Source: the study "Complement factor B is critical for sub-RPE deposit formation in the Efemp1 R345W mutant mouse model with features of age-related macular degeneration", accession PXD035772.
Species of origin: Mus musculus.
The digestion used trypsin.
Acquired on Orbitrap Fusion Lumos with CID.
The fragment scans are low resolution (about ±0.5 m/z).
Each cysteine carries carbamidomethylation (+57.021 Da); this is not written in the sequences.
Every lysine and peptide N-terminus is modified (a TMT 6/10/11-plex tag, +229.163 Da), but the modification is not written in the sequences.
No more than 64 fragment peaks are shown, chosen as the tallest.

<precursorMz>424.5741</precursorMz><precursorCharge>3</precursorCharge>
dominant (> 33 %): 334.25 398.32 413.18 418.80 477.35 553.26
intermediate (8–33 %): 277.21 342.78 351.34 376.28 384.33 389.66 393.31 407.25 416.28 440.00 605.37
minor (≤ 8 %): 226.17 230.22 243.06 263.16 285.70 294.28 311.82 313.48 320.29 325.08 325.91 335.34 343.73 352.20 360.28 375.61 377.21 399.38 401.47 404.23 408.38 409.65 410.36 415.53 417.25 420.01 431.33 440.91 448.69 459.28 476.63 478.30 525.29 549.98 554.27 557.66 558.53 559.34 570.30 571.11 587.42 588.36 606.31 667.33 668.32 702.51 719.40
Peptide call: GEHNQTK [high, 95%]
Precursor mass error: -2.4 ppm | Matched intensity: 65% | Cleavages seen: 5 of 6 | Protein: LIM domain and actin-binding protein 1 (Lima1, Q9ERG0) | Position in protein: 204-210 | Taxon: Mus musculus | Stretches of unproven order: G1-E2
Identified fragments:
b3++	277.21
b4++	334.25
y4-H2O++	351.34
y4++	360.28
y1	376.28
y1 isotope	377.21
b5-NH3++ or b5-H2O++	389.66
b5++	398.32
b2	416.28
b2 isotope	417.25
parent-H2O+++	418.80
b6-H2O++	440.00
b6++	448.69
y2-H2O	459.28
y2	477.35
y2 isotope	478.30
a3	525.29
b3	553.26
b3 isotope	554.27
y3-H2O	587.42
y3-NH3	588.36
y3	605.37
y3 isotope	606.31
b4	667.33
b4 isotope	668.32
y4	719.40